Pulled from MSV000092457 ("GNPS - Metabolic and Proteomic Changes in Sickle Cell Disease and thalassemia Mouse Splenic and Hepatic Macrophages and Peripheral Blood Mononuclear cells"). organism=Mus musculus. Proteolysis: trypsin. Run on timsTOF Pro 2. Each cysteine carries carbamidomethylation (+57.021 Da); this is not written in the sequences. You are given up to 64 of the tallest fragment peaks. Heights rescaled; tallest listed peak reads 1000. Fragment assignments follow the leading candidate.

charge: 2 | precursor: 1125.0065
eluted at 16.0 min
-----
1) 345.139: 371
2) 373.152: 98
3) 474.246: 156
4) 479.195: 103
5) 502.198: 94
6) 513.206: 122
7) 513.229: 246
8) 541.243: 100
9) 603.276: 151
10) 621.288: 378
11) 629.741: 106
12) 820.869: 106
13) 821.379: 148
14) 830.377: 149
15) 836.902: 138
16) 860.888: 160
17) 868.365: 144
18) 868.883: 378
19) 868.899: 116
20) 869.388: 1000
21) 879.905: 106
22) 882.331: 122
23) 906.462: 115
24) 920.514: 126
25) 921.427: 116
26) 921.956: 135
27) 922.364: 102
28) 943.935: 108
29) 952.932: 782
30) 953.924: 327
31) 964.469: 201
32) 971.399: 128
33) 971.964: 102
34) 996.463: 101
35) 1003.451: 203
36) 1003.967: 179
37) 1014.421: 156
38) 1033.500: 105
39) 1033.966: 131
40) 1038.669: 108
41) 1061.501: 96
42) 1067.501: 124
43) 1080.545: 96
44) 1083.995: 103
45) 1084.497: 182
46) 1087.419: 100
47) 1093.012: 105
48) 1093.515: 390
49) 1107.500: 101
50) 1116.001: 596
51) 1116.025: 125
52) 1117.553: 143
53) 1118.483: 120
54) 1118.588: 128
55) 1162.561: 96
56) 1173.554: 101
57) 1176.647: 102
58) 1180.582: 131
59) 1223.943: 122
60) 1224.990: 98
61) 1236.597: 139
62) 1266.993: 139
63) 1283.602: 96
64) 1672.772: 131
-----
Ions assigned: 345.139 -> b4+ | 373.152 -> internal PM(ox)Q | 502.198 -> internal PM(ox)QE | 513.229 -> b6+ | 541.243 -> internal PAPM(ox)Q | 603.276 -> y5-H2O+ | 621.288 -> y5+ | 821.379 -> b9-CH4SO+ | 868.365 -> b9-NH3+ | 868.899 -> y16++ | 906.462 -> y8+ | 943.935 -> y18-H2O++ | 952.932 -> y18++ | 1003.451 -> y19++ | 1014.421 -> b10+ | 1067.501 -> y21++ | 1093.012 -> prec-CH4SO++ | 1116.001 -> prec-H2O++ | 1672.772 -> y16-CH4SO+
Assignment: DAGTPAPM(ox)QEGNGTTAIM(ox)ETPK
Posterior probability: 90%
Close rivals: none close
Mods: oxidation on M8 and oxidation on M18 | Theoretical neutral mass: 2247.9988 Da | Precursor error: -0.1 ppm | Share of listed intensity explained: 37% | Backbone bonds with an ion: 7 of 21 | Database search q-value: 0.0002 | From protein: Proliferation marker protein Ki-67 (Mki67, E9PVX6) | Protein's organism: Mus musculus | Order taken from the database: A2-G3, P5-A6, P7-E10, G11-T14, T15-I17, M18-K22